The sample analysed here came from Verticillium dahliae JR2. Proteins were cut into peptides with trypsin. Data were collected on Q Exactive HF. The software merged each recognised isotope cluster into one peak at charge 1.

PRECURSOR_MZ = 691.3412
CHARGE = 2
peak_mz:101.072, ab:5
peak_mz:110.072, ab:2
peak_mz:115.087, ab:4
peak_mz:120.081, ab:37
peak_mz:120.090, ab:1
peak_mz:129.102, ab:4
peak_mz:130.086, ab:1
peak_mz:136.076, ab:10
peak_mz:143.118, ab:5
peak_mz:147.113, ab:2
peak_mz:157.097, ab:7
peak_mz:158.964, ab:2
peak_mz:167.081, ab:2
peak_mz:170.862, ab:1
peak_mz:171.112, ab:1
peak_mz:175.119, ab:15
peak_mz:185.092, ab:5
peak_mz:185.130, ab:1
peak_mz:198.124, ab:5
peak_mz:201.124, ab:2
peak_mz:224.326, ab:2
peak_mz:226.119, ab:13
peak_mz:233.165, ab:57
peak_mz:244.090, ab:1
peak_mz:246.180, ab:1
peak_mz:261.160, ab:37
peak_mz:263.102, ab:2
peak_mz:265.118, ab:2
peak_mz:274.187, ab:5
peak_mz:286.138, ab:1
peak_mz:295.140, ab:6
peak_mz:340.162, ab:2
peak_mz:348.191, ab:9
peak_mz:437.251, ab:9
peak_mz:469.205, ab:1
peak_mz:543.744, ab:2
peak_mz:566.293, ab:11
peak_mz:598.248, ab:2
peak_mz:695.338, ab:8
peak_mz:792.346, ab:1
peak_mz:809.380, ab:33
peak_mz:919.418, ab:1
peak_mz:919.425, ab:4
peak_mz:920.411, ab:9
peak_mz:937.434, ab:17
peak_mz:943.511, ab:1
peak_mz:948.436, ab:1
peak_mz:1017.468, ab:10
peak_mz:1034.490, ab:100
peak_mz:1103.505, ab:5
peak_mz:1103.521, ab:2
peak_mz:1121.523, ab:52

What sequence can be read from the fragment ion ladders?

The precursor, m/z 691.3412 with charge state 2+, has neutral mass 1380.668 Da.

y ladder, starting at 19.018 for water plus a proton, read from the C-terminus:
y1 175.119: +156.101 = R
y2 274.187: +99.068 = V
y3 437.251: +163.064 = Y
y4 566.293: +129.042 = E
y5 695.338: +129.045 = E
y6 809.380: +114.042 = N
y7 937.434: +128.054 = Q
y8 1034.490: +97.056 = P
y9 1121.523: +87.033 = S
Remainder from the last y ion to MH+: 260.15 = a gap (could be F + L/I, in either order)

b ladder, read from the N-terminal end, beginning with a proton (1.007):
b2 261.160: +260.153 = a gap (could be F + L/I, in either order)
b3 348.191: +87.031 = S

That gives <gap 260.153>SPQNEEYVR; these steps do not settle the rest.

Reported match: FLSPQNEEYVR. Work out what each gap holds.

260.153: FL, 260.152 by calculation
The whole peptide comes to 1380.667 Da, against 1380.668 measured.

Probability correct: 0.99
Fragment ions:
- Q immonium, 101.07
- F immonium, 120.08
- Y immonium, 136.08
- int. SP-CO, 157.10
- int. SP-H2O, 167.08
- y1, 175.12
- int. SP, 185.09
- int. PQ-CO, 198.12
- int. LS, 201.12
- int. PQ, 226.12
- a2, 233.17
- b2, 261.16
- y2, 274.19
- int. PQN, 340.16
- b3, 348.19
- y3, 437.25
- int. PQNE, 469.21
- y4, 566.29
- int. PQNEE, 598.25
- y5, 695.34
- y6-NH3, 792.35
- y6, 809.38
- y7-H2O, 919.43
- y7-NH3, 920.41
- y7, 937.43
- y8-NH3, 1017.47
- y8, 1034.49
- y9-H2O, 1103.51
- y9, 1121.52